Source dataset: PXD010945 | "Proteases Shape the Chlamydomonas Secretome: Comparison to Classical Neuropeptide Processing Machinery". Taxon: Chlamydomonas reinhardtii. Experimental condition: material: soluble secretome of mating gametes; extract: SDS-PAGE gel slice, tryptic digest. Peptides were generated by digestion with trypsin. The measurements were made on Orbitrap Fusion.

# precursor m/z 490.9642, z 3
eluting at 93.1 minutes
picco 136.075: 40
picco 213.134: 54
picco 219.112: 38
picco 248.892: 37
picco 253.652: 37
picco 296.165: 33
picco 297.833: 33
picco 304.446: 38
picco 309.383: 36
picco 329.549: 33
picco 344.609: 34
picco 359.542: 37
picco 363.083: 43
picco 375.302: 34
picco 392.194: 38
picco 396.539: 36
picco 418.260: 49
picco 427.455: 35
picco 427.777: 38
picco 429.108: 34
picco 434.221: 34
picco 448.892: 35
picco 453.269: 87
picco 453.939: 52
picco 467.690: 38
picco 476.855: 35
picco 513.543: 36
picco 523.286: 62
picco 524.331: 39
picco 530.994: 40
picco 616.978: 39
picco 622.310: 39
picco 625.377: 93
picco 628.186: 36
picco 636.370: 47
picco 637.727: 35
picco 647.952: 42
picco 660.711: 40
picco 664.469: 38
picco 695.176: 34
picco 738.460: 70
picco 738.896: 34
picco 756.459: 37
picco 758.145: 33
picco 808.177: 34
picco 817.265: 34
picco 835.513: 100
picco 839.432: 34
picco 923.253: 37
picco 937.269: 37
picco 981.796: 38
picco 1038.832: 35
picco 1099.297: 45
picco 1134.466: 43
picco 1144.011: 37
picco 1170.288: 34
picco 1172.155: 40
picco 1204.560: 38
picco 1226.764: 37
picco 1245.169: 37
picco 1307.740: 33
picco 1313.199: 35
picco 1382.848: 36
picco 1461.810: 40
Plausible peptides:
1) LPGGPTLPLTVHLR	very likely
Calculated monoisotopic mass: 1469.8718 Da | Error: -0.7 ppm | Intensity explained: 23% | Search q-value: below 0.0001 | Measured neutral mass: 1469.871 Da
Fragment annotation: 213.134 = y3^2, 524.331 = y4, 625.377 = y5, 738.460 = y6, 835.513 = y7, 418.260 = y7^2, 453.269 = y13^3, 523.286 = b6, 636.370 = b7